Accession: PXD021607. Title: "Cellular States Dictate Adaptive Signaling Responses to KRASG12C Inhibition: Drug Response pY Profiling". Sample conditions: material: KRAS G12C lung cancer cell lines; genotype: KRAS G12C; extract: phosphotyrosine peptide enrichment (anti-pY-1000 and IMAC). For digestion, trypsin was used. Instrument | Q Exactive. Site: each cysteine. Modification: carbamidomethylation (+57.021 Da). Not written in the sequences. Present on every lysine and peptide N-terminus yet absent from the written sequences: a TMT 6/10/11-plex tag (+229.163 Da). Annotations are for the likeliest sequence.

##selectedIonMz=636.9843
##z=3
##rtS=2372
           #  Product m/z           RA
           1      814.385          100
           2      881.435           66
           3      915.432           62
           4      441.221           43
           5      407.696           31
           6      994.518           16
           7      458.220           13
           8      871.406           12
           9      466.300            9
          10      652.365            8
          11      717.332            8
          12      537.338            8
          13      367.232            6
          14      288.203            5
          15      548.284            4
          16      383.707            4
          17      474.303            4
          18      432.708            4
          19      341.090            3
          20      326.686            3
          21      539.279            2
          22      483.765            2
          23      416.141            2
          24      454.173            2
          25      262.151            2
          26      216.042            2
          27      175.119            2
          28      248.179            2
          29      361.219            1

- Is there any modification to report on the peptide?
  Yes, this peptide carries phosphorylation on Y10.

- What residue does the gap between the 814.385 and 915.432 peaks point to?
  They sit 101.047 apart, and that matches threonine (T) (residue mass 101.048).

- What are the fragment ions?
  175.119 = y1 +R | 262.151 = y2 +S | 361.219 = y3 +V | 474.303 = y4 +L | 717.332 = y5 +Y[Phospho] | 814.385 = y6 +P | 407.696 = y6 2+ | 915.432 = y7 +T | 458.220 = y7 2+ | 367.232 = b1 +H | 466.300 = b2 +V | 537.338 = b3 +A | 652.365 = b4 +D | 326.686 = b4 2+ | 383.707 = b5 2+ +N | 881.435 = b6 +D | 441.221 = b6 2+ | 994.518 = b7 +I | 548.284 = b8 2+ +T | 432.708 = b6-NH3 2+ | 539.279 = b8-H2O 2+ | 341.090 = internal-PY[Phospho] | 416.141 = internal-ADND | 454.173 = internal-PY[Phospho]L | 216.042 = imm(Y(ph))

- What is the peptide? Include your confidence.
  HVADNDITPY[Phospho]LVSR - secure

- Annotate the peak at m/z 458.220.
  The peak at m/z 458.220 is the ion y7 2+, which here means the last 7 residues (TPYLVSR), charge 2+.